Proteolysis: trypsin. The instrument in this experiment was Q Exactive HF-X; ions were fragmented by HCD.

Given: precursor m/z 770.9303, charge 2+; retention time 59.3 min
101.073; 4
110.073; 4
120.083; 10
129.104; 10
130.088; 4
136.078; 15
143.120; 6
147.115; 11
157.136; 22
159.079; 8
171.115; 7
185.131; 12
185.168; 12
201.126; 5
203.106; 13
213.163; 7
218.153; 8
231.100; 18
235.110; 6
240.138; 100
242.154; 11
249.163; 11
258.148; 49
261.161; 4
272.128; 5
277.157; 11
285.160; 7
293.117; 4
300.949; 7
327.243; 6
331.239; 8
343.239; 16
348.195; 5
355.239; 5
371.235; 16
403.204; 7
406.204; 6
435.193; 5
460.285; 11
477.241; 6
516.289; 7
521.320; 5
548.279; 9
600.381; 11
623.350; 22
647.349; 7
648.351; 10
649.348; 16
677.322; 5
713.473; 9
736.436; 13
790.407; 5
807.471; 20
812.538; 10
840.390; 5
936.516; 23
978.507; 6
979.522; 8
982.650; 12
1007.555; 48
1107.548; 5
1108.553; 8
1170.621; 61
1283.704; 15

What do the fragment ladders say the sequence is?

Precursor m/z 770.9303, charge 2+, neutral mass 1539.846 Da.

y-ion series, C-terminus onward, starting at 19.018 (water plus a proton):
y1 147.115: +128.097 = K
y2 218.153: +71.038 = A
y3 331.239: +113.086 = L/I
y4 460.285: +129.046 = E
y5 623.350: +163.065 = Y
y6 736.436: +113.086 = L/I
y7 807.471: +71.035 = A
y8 936.516: +129.045 = E
y9 1007.555: +71.039 = A
y10 1170.621: +163.066 = Y
y11 1283.704: +113.083 = L/I
Spacing between the final y ion and MH+: 257.15 = possibly E + K, or R + T (order not shown)

Reading the b ions from the N-terminus, with a proton (1.007) as the start:
b2 159.079: +158.072 = possibly A + S, or G + T (order not shown)
b3 258.148: +99.069 = V
b4 371.235: +113.087 = L/I

Putting the steps together: <158.072>VLYAEALYELAK. This is not a full sequence. Leu and Ile weigh the same, so both are written L.

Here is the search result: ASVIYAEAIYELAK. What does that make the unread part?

158.072: AS, 158.069 by calculation
Peptide mass: 1539.818 Da (calculated).

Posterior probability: 99%
Annotated peaks: y1 = 147.115, y2 = 218.153, y3 = 331.239, y4 = 460.285, y5 = 623.350, y6 = 736.436, y7 = 807.471, y8 = 936.516, y9 = 1007.555, y10 = 1170.621, y11 = 1283.704, b2 = 159.079, b3 = 258.148, b4 = 371.235, y1-H2O = 129.104, y1-NH3 = 130.088, y2-NH3 = 201.126, b3-H2O = 240.138, b5-H2O = 516.289, a4 = 343.239, int(AI-CO) = 157.136, int(AI) = 185.131, int(VI-CO) = 185.168, int(VI) = 213.163, int(YA) = 235.110, int(IY-CO) = 249.163, int(AEA) = 272.128, int(IY) = 277.157, int(YE) = 293.117, int(IYA) = 348.195, int(IYE) = 406.204, int(YAEA) = 435.193, int(IYAE) = 477.241, immonium Y = 136.078